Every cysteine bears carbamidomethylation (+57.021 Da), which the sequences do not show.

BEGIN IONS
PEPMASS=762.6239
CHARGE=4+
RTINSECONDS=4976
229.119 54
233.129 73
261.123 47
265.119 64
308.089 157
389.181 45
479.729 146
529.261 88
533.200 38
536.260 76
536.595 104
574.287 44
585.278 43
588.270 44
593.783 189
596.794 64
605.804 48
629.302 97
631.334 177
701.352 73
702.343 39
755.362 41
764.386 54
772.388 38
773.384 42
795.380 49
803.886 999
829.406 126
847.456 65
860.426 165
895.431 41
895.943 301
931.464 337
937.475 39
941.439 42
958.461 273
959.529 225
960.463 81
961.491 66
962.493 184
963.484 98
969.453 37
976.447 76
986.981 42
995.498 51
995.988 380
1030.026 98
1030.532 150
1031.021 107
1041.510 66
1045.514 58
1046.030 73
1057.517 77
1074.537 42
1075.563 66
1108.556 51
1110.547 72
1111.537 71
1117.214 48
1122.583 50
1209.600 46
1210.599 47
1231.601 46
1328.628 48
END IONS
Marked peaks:
631.33	y5
755.36	y12++
803.89	y13++
536.26	y13+++
860.43	y14++
895.94	y15++
931.46	y16++
995.99	y17++
1045.51	y18++
588.27	b6
701.35	b7
829.41	b8
958.46	b9
479.73	b9++
1057.52	b10
529.26	b10++
593.78	b11++
629.30	b12++
1328.63	b13
795.38	y13-NH3++
986.98	y17-H2O++
585.28	b11-NH3++
229.12	int. DL
536.60	y13+++ iso1
Interpretation: DASAKDLQEVEAALPITDRDYDHVYGR
Posterior probability: 90%
Formula: C131H203N37O47
Calculated monoisotopic mass: 3046.4632 Da
Precursor mass error: +1.1 ppm
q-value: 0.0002
Observed mass: 3046.466 Da

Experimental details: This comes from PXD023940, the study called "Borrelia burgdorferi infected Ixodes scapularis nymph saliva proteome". The proteins had been digested by trypsin. MS used: Q Exactive.